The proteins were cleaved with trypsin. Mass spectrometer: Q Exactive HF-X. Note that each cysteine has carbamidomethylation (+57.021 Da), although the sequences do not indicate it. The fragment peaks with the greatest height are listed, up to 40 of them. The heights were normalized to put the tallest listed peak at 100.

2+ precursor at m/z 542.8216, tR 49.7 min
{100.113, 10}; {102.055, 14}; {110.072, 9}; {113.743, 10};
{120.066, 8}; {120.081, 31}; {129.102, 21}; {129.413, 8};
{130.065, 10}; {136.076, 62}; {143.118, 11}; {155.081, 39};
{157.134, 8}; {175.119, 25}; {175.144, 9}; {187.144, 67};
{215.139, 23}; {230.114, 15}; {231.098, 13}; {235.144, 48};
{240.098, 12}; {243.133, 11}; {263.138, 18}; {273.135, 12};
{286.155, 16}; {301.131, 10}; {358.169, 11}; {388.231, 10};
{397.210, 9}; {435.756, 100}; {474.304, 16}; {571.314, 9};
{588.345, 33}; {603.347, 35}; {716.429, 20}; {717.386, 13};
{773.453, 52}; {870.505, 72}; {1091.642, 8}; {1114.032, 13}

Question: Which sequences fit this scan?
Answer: TLPGIEVLSR
Assignment confidence: 99%
Alternative assignments: none found

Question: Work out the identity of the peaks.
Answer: {"immonium E": 102.055, "int PG": 155.081, "y1": 175.119, "a2": 187.144, "b2": 215.139, "int IE": 243.133, "int PGIE": 397.210, "y8(2+)": 435.756, "y4": 474.304, "y5": 603.347, "y6": 716.429, "y7": 773.453, "y8": 870.505}

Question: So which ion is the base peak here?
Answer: The m/z 435.756 peak is y8(2+), meaning the last 8 residues (PGIEVLSR), charge 2+.

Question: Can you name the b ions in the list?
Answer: b2.

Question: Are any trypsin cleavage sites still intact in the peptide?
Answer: No missed sites.